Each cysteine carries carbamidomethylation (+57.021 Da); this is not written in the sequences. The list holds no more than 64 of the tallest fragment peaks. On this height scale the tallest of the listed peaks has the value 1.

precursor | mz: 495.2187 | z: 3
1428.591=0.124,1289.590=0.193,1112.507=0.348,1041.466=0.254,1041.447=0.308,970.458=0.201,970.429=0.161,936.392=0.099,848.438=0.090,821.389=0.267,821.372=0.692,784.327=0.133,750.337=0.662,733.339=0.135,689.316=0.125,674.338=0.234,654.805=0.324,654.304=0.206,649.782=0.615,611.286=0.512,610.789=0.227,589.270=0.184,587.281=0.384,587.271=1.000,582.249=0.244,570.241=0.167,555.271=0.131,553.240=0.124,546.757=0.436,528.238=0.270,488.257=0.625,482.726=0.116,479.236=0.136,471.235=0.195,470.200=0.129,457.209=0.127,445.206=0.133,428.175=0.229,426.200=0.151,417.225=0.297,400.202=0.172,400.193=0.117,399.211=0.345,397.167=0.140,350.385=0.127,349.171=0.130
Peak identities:
399.211  y3 +SHR
587.271  y5 +GM
750.337  y6 +Y
821.372  y7 +A
1041.466  y9 +GY
1112.507  y10 +A
649.782  y12++ +GE
570.241  y5-NH3
936.392  b10-H2O
Sequence: GQGEAGYAYGMSHR
Posterior probability: 99%
PTMs: none
Molecular formula: C62H90N20O21S
Precursor mass error: +2.2 ppm
Explained intensity: 35%
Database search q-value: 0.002
Order not fixed by the main ion series: G1-Q2, G3-E4, G6-Y7, G10-M11, S12-R14
Looks chimeric with: ERPVATGHDEQSWAQNR (4+, m/z 495.99): y3 417.225, y4 488.257, y5 674.338, b8 848.438

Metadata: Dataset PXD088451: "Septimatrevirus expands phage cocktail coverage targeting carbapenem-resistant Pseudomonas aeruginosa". For digestion, trypsin was used. Mass spectrometer: timsTOF HT.